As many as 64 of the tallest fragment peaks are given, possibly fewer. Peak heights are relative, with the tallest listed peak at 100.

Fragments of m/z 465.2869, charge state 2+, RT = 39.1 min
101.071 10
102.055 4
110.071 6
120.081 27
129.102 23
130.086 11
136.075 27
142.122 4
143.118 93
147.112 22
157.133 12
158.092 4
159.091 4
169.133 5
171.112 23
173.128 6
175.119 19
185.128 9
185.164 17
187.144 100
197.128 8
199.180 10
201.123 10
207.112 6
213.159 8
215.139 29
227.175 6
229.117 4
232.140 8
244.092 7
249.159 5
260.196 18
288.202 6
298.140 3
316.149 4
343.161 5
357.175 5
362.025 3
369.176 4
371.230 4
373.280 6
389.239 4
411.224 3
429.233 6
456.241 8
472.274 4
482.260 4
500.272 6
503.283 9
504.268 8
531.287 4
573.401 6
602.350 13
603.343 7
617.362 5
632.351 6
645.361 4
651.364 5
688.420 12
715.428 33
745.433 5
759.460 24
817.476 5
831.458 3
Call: TLLVNELK - 0.99
Modified residues: none
Calculated mass: 928.5593 Da
Mass error: -0.1 ppm
Share of listed intensity explained: 37%
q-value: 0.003
Source protein: Periostin (POSTN, Q15063)
Residues: 601-608
Termini: one end was not made by the enzyme
Assignments: 102.055 imm E | 129.102 y1-H2O | 130.086 y1-NH3 | 147.112 y1 | 187.144 a2 | 197.128 b2-H2O | 215.139 b2 | 260.196 y2 | 343.161 internal VNE | 357.175 internal NEL | 371.230 y3-H2O | 389.239 y3 | 503.283 y4 | 602.350 y5 | 715.428 y6

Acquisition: Source species: Homo sapiens. Enzyme: trypsin. MS instrument: Q Exactive HF.